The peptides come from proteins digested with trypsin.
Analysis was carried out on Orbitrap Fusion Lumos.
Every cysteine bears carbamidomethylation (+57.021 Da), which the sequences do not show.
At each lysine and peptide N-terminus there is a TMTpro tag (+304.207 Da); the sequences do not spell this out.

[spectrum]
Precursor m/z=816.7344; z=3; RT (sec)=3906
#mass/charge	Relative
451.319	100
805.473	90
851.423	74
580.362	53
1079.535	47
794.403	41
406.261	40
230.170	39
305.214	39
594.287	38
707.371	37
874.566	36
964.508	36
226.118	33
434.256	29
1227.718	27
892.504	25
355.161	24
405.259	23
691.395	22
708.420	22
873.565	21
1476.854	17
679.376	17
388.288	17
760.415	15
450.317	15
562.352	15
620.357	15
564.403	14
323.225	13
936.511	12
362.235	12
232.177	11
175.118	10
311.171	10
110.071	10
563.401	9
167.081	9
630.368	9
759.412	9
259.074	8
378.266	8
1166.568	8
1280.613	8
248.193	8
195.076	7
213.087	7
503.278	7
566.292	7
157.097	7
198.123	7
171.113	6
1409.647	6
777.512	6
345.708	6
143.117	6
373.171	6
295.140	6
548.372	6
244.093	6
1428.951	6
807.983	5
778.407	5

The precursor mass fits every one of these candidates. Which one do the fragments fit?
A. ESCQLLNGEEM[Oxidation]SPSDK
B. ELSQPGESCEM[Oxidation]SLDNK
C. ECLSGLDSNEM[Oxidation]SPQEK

It is C, ECLSGLDSNEM[Oxidation]SPQEK. Matches among the b and y ions: 2 for A, 2 for B and 15 for C.

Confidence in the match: 99%
Peaks accounted for: internal GL-CO (143.12) | internal GL (171.11) | internal PQ-CO (198.12) | internal PQ (226.12) | internal NE (244.09) | intact tag (305.21) | y3-H2O^2 (345.71) | internal PQE (355.16) | internal SGLD (373.17) | a1 (406.26) | b1 (434.26) | y1 (451.32) | y2-H2O (562.35) | a2 (566.29) | y2 (580.36) | b2 (594.29) | a3 (679.38) | y3-NH3 (691.40) | b3 (707.37) | y3 (708.42) | b4 (794.40) | y4 (805.47) | b5 (851.42) | y5 (892.50) | a6 (936.51) | b6 (964.51) | b7 (1079.54) | b8 (1166.57) | b9 (1280.61) | b10 (1409.65)